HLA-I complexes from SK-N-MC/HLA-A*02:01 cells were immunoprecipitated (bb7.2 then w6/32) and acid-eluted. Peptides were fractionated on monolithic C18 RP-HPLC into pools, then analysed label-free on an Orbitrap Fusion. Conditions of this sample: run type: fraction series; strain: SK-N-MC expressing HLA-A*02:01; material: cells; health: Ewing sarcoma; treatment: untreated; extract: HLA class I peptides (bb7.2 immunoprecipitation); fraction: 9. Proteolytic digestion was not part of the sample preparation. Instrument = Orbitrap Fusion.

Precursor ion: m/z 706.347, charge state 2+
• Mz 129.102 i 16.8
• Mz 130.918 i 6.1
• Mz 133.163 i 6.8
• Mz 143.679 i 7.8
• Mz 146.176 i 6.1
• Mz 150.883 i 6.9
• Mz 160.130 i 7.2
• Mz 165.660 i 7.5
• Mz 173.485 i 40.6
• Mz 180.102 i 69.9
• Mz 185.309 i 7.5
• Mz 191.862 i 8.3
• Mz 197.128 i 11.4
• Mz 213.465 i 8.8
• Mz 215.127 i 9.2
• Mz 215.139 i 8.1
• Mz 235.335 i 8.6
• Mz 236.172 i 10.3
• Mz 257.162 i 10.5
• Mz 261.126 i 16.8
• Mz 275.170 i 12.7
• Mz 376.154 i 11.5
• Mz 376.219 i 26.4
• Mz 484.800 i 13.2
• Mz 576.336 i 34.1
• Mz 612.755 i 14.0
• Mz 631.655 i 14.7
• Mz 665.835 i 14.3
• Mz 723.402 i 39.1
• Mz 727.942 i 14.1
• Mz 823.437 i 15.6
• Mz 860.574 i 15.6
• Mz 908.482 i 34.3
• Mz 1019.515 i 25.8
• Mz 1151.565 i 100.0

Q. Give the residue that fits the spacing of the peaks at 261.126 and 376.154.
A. Delta = 115.028; match: aspartate (D) (residue mass 115.027).

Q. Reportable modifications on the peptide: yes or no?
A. Yes, specifically oxidation on M2.

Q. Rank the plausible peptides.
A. LM(ox)DQNAFSLTQK
P(correct): 0.99

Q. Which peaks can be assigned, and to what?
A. y2 = 275.170 | y3 = 376.219 | y5 = 576.336 | y6 = 723.402 | y8 = 908.482 | y10 = 1151.565 | b2 = 261.126 | b3 = 376.154 | y1-H2O = 129.102 | y2-H2O = 257.162 | y9-NH3 = 1019.515 | b2-CH4SO = 197.128 | LT internal = 215.139

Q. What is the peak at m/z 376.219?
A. mz=376.219; ion=y3; description=the last 3 residues (TQK), charge 1+

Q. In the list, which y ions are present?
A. y2, y3, y5, y6, y8 and y10.